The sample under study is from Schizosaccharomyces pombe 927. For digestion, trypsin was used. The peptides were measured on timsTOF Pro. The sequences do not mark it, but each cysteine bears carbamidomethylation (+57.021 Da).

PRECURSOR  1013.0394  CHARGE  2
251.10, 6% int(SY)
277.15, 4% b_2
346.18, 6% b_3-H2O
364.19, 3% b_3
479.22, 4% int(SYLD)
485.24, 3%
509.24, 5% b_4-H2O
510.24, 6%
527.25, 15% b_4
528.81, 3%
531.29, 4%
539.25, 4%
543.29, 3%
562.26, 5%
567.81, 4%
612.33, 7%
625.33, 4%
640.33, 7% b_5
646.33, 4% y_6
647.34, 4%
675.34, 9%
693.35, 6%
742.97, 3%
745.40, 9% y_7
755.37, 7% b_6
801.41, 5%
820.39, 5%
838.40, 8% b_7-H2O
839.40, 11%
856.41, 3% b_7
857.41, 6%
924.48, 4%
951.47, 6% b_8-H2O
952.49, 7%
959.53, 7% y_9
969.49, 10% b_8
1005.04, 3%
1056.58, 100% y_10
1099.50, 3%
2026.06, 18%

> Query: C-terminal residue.
R, that is, arginine.

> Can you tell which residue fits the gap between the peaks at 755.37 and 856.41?
The spacing of 101.04 matches threonine (T), whose residue mass is 101.05.

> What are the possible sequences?
YISYLDTIPTLVQSQAGR
Assignment confidence: firm

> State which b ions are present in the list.
b2, b3, b4, b5, b6, b7 and b8.

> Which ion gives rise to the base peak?
Peak at m/z 1056.58, assigned y_10: the last 10 residues (PTLVQSQAGR), charge 1+.

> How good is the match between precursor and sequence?
With a calculated m/z of 1013.0362, the error comes to +3.2 ppm.